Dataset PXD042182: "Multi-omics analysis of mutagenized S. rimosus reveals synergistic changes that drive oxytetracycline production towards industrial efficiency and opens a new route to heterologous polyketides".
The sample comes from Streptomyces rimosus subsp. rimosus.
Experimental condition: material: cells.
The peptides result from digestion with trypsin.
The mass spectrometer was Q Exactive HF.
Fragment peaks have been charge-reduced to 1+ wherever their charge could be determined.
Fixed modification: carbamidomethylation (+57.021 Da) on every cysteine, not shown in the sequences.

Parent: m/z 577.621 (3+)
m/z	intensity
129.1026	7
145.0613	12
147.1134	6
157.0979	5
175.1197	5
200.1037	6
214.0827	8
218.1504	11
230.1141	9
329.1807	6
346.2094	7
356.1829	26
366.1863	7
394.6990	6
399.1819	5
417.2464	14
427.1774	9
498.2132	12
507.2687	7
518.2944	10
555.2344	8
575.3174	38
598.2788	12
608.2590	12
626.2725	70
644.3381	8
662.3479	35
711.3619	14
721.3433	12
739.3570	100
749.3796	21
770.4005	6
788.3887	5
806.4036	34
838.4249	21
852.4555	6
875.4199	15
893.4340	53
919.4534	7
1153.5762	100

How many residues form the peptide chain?
Residue count: 19.

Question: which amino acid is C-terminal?
That is lysine (K).

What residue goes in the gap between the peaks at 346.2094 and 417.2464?
A difference of 71.0370 is observed; it matches alanine (A), residue mass 71.0371.

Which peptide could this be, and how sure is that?
TMGHAGAIVSGSSGTAQAK
Confidence in the match: 99%

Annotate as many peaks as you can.
147.11 is y1, 218.15 is y2, 346.21 is y3, 417.25 is y4, 518.29 is y5, 575.32 is y6, 662.35 is y7, 749.38 is y8, 806.40 is y9, 893.43 is y10, 427.18 is b4, 498.21 is b5, 555.23 is b6, 626.27 is b7, 739.36 is b8, 838.42 is b9, 129.10 is y1-H2O, 329.18 is y3-NH3, 644.34 is y7-H2O, 366.19 is y8-H2O²⁺, 788.39 is y9-H2O, 394.70 is y9-H2O²⁺, 875.42 is y10-H2O, 608.26 is b7-H2O, 721.34 is b8-H2O, 598.28 is b14-H2O²⁺, 399.18 is a4, 711.36 is a8, 145.06 is SG internal, 200.10 is AQ internal, 230.11 is GTA internal

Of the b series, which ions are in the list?
b4, b5, b6, b7, b8 and b9.